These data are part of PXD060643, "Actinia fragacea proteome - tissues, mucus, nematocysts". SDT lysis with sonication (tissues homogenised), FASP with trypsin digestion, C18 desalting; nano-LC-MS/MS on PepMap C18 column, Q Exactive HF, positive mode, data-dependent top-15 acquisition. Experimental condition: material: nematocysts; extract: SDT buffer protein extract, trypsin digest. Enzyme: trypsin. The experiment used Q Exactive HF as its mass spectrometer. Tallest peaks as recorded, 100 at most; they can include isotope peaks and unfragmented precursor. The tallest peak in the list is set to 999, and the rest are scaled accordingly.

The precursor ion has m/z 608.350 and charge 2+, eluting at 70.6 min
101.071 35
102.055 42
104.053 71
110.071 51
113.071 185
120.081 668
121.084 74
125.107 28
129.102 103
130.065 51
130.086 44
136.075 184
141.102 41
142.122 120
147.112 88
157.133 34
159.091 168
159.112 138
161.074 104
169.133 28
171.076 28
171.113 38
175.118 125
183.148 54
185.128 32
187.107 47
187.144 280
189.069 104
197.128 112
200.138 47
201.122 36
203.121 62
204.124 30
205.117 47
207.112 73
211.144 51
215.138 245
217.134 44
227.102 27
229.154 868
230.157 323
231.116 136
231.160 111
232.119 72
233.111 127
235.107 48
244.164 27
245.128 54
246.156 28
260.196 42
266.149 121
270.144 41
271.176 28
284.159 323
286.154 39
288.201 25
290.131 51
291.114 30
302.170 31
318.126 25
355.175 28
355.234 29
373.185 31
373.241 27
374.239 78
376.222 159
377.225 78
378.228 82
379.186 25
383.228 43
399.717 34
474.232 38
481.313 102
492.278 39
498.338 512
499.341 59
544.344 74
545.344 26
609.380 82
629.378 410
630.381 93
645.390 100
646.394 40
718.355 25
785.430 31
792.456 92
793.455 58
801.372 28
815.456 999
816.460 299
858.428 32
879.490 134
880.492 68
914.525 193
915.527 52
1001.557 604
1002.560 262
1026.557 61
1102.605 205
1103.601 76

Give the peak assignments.
104.053 (Imm-M), 159.091 (Imm-W), 159.112 (int SV-28), 175.118 (y1), 183.148 (int PL-28), 187.107 (int SV), 187.144 (a2), 197.128 (b2-18), 211.144 (int PL), 215.138 (b2), 271.176 (y2-17), 284.159 (b3-18), 286.154 (int VW), 288.201 (y2), 290.131 (int WM-28), 302.170 (b3), 318.126 (int WM), 355.175 (int SVW-18), 373.185 (int SVW), 383.228 (b4-18), 399.717 (y6-17^2), 474.232 (int TSVW), 481.313 (y4-17), 492.278 (y8-18^2), 498.338 (y4), 499.341 (y4 13C), 629.378 (y5), 630.381 (y5 13C), 718.355 (b6), 815.456 (y6), 816.460 (y6 13C), 914.525 (y7), 915.527 (y7 13C), 1001.557 (y8), 1002.560 (y8 13C), 1102.605 (y9), 1103.601 (y9 13C)

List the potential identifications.
ITSVWMPLIR (secure, 99%)
Looks chimeric with: GMFSFTGLNLK (2+, m/z 607.82): 147.112 (y1), 189.069 (b2), 260.196 (y2), 374.239 (y3), 544.344 (y5), 645.390 (y6), 792.456 (y7), 879.490 (y8), 1026.557 (y9)